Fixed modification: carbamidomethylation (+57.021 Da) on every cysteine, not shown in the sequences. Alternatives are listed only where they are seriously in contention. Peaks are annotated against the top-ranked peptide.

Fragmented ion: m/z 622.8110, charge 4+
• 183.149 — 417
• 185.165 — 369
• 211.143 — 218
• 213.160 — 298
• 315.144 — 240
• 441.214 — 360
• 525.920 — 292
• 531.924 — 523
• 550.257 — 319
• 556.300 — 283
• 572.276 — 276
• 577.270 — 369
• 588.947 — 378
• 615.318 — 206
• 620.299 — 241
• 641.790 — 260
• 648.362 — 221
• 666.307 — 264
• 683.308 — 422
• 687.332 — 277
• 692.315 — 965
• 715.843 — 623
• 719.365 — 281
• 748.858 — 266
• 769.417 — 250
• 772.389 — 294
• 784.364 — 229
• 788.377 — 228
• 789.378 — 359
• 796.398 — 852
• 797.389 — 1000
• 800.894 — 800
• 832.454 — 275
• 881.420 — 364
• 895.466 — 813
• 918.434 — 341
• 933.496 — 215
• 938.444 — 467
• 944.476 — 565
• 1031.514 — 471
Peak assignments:
| m/z | ion |
|---|---|
| 797.389 | y16++ |
| 692.315 | y14++ |
| 796.398 | b7+ |
| 895.466 | b8+ |
| 531.924 | y16+++ |
| 938.444 | y10+ |
| 683.308 | b6+ |
| 183.149 | int PL-CO |
| 185.165 | int LV-CO |
| 577.270 | y12++ |
| 881.420 | y9+ |
| 441.214 | y9++ |
| 550.257 | y6+ |
| 213.160 | int LV |
| 748.858 | y15++ |
| 641.790 | y13++ |
| 784.364 | y8+ |
| 788.377 | y16-H2O++ |
| 211.143 | int PL |
Proposed peptide: TPEHFALVPLTESQGPPHSGSGSR (probable, 90%)
PTMs: none; Mass error: +0.3 ppm; Intensity explained: 55%; Backbone bonds with an ion: 11 of 23; Taxon: Homo sapiens; Neutral mass: 2487.215 Da; Order not shown by the fragments: T1-A6, S13-Q14, P17-H18, S19-R24

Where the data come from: Taxon: Homo sapiens. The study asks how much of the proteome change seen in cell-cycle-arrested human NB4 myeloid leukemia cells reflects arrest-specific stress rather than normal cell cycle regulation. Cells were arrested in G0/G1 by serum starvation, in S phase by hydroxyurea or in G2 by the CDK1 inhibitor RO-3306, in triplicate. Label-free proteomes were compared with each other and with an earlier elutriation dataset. Sample details: strain: NB4; material: cells; medium: RPMI-1640; method: label-free nanoLC-MS/MS, Q Exactive, Top10 HCD. The peptides result from digestion with trypsin. Fragmentation | HCD.